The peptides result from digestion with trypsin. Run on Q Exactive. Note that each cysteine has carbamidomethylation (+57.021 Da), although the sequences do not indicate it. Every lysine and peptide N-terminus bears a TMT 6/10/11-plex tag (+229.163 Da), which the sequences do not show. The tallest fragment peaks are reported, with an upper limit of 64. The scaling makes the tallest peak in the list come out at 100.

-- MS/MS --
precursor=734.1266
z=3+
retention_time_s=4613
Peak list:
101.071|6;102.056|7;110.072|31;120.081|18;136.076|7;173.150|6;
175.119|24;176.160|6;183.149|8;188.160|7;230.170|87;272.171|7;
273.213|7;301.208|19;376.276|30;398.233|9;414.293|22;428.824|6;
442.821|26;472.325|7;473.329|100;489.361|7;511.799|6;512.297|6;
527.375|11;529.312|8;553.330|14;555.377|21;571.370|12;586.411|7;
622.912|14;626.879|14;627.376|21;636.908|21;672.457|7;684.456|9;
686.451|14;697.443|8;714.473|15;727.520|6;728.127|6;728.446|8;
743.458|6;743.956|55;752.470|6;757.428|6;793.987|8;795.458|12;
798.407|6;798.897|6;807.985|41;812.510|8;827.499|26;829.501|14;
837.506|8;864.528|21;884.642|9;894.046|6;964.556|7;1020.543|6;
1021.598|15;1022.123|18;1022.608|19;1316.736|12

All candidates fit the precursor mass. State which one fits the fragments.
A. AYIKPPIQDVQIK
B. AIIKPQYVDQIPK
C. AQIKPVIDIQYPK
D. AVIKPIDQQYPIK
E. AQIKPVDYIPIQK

AIIKPQYVDQIPK, choice B.

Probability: 0.99
Peak labels:
| m/z | ion |
|---|---|
| 376.276 | y1 |
| 473.329 | y2 |
| 586.411 | y3 |
| 714.473 | y4 |
| 829.501 | y5 |
| 1316.736 | y9 |
| 837.506 | y10^2 |
| 894.046 | y11^2 |
| 301.208 | b1 |
| 414.293 | b2 |
| 527.375 | b3 |
| 884.642 | b4 |
| 442.821 | b4^2 |
| 555.377 | b6^2 |
| 636.908 | b7^2 |
| 743.956 | b9^2 |
| 807.985 | b10^2 |
| 864.528 | b11^2 |
| 697.443 | y4-17 |
| 273.213 | a1 |
| 728.127 | precursor-18^3 |
| 728.446 | precursor-17^3 |
| 101.071 | Imm-Q |
| 136.076 | Imm-Y |
| 230.170 | whole tag |